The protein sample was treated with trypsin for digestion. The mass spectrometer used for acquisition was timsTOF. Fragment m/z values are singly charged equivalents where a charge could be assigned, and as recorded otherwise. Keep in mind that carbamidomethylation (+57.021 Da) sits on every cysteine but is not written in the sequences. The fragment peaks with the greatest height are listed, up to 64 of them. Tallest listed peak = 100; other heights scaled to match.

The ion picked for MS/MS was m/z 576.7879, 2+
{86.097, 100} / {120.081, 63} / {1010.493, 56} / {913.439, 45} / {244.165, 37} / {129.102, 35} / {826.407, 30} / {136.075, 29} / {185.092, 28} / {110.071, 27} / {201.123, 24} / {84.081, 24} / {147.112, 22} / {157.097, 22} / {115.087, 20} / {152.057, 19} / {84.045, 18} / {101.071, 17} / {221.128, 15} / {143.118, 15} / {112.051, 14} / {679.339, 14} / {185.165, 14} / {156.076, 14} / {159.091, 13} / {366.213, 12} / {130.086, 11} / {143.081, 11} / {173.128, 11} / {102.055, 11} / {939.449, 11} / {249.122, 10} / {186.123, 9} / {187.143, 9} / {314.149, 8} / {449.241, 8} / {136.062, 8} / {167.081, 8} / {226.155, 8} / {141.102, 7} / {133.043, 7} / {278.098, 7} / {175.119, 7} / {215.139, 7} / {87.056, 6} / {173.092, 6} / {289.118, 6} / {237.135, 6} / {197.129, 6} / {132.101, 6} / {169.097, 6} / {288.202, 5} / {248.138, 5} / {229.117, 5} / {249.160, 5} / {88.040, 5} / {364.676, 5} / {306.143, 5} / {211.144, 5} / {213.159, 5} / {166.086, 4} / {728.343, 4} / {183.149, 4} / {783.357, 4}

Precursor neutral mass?
Using (m/z − 1.00728) × 2, the mass is 1151.561 Da.

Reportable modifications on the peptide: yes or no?
No, nothing to report.

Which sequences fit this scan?
AAPSFSNSFPK, probability 99%

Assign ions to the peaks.
120.08 → F immonium
1010.49 → y9+
913.44 → y8+
244.17 → y2+
129.10 → y1-H2O+
826.41 → y7+
84.08 → K-NH3 immonium
147.11 → y1+
115.09 → a2+
679.34 → y6+
130.09 → y1-NH3+
143.08 → b2+
226.16 → y2-H2O+
87.06 → N immonium

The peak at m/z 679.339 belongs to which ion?
m/z: 679.339 | Ion: y6+ | Description: the last 6 residues (SNSFPK), charge 1+

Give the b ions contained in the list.
b2.

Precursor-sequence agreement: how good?
Against the calculated m/z of 576.7878, the error is +0.1 ppm.

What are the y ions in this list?
y1, y2, y6, y7, y8 and y9.